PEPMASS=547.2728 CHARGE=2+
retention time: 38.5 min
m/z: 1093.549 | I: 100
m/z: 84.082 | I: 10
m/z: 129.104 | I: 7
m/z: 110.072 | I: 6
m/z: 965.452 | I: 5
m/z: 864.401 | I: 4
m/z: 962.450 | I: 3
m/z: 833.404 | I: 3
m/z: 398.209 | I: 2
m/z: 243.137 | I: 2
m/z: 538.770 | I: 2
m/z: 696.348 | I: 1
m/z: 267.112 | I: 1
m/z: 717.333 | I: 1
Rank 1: KTFSTMHEL
P(correct): 0.99
Molecular formula: C48H76N12O15S
Error: +3.3 ppm
Matched intensity: 94%
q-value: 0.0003
Assigned peaks: 84.082 immonium K-NH3; 110.072 immonium H; 243.137 y2-H2O; 398.209 y3; 538.770 prec-NH3++; 696.348 b6; 717.333 y6; 833.404 b7; 864.401 y7; 962.450 b8; 965.452 y8; 1093.549 prec

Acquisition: The biological source of the sample is Homo sapiens. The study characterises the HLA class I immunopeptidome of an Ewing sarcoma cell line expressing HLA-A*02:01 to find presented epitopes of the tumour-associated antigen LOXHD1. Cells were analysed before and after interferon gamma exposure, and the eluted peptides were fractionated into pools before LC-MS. Recorded for this sample: run type: fraction series; strain: SK-N-MC expressing HLA-A*02:01; material: cells; health: Ewing sarcoma; treatment: untreated; extract: HLA class I peptides (bb7.2 immunoprecipitation); fraction: 7. There was no protease digestion in this experiment. MS/MS acquired on Orbitrap Fusion.